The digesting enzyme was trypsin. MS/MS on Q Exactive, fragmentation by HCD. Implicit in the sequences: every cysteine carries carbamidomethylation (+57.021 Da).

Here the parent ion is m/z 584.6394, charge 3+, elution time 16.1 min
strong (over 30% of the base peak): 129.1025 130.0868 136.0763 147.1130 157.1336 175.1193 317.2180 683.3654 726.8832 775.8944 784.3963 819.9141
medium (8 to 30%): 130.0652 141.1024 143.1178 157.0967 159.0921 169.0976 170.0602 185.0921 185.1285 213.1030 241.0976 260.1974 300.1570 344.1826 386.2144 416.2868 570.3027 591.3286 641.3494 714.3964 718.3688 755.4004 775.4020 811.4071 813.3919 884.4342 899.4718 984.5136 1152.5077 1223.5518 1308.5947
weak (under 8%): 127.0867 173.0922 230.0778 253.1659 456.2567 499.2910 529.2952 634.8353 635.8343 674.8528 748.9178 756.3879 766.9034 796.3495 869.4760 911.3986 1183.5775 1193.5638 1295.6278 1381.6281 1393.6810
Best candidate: LADLRGQNED[Dehydrated]QNVGIK (favoured); alternatively LADLRGQNE[Dehydrated]DQNVGIK (outside chance)
The fragments leave the site open.
Identified fragments for the leading candidate: {"129.1025": "y1-H2O", "130.0868": "y1-NH3", "147.1130": "y1", "157.0967": "int(VG)", "157.1336": "a2", "185.1285": "b2", "260.1974": "y2", "300.1570": "b3", "317.2180": "y3", "416.2868": "y4", "456.2567": "int(ADLR)", "718.3688": "y13-NH3^2", "726.8832": "y13^2", "755.4004": "y7", "784.3963": "y14^2", "811.4071": "y15-NH3^2", "819.9141": "y15^2", "1183.5775": "y11"}